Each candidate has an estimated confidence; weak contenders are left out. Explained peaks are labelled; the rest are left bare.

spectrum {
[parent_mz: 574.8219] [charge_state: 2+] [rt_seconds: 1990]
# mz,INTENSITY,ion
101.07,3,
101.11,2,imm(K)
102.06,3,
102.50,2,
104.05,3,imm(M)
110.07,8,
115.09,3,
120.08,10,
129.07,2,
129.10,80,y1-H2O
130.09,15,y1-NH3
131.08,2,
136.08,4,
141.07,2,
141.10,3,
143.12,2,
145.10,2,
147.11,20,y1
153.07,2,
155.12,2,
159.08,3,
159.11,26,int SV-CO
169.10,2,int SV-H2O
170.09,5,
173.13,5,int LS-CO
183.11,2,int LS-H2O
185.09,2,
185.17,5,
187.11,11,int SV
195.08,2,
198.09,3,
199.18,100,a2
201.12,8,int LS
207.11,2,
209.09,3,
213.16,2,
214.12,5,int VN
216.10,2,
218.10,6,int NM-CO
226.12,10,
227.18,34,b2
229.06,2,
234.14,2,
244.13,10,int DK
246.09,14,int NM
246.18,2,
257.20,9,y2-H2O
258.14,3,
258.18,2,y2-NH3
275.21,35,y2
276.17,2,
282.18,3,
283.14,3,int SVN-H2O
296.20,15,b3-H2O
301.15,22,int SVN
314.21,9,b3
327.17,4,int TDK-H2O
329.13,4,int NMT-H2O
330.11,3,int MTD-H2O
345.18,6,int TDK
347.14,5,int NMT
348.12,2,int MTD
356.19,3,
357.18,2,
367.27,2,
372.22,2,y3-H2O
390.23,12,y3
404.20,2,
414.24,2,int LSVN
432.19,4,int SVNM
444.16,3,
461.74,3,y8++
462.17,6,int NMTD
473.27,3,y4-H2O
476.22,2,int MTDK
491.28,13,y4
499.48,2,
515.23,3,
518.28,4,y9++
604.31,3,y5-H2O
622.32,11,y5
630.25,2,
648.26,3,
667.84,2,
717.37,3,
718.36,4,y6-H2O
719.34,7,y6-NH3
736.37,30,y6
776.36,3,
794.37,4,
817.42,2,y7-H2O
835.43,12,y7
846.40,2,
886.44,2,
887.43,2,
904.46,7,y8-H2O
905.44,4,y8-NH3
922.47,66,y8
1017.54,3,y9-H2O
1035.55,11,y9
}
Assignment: ILSVNMTDKK (prob. 99%)
Mods: none; Chemical formula: C49H89N13O16S; Theoretical neutral mass: 1147.6271 Da; Precursor error: +1.9 ppm; Bond coverage: 9 of 9; From protein: Sucrase-isomaltase, intestinal (Mgam, A0A571BF69); Residues: 3593-3602; Neutral mass: 1147.629 Da; Order not fixed by the main ion series: none

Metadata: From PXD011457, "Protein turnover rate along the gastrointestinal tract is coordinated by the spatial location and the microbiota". Material from Mus musculus was analysed. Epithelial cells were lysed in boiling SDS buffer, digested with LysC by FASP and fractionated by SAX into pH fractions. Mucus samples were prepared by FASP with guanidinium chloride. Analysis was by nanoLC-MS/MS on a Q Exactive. Experimental condition: fraction: SAX fraction pH 11. Fragmentation: HCD.